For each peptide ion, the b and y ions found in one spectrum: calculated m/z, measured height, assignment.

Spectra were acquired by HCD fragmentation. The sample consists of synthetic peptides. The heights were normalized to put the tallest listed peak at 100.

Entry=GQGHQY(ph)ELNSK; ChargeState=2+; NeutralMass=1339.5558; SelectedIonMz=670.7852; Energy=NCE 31
• 147.113 | 38 y1
• 186.087 | 21 b2
• 234.145 | 57 y2
• 348.188 | 40 y3
• 380.168 | 29 b4
• 461.272 | 19 y4
• 508.226 | 22 b5
• 549.734 | 50 y8++
• 554.216 | 7 b9++
• 578.245 | 100 y9++
• 751.256 | 22 b6
• 833.344 | 32 y6
• 880.299 | 41 b7
• 961.403 | 27 y7
• 993.383 | 32 b8
• 1107.426 | 36 b9
• 1155.483 | 27 y9
• 1194.458 | 20 b10

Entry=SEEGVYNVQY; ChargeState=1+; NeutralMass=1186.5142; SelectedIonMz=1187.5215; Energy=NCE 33
• 217.082 | 40 b2
• 310.140 | 41 y2
• 346.124 | 28 b3
• 403.146 | 100 b4
• 502.214 | 75 b5
• 665.278 | 31 b6
• 779.321 | 25 b7
• 878.389 | 57 b8

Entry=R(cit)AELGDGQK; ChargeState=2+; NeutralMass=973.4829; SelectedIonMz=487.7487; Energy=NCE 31
• 147.113 | 21 y1
• 229.130 | 6 b2
• 275.171 | 2 y2
• 309.166 | 2 y6++
• 332.193 | 36 y3
• 358.172 | 3 b3
• 409.206 | 5 y8++
• 447.220 | 11 y4
• 504.241 | 100 y5
• 617.325 | 82 y6
• 746.368 | 65 y7
• 817.405 | 29 y8
• 828.385 | 2 b8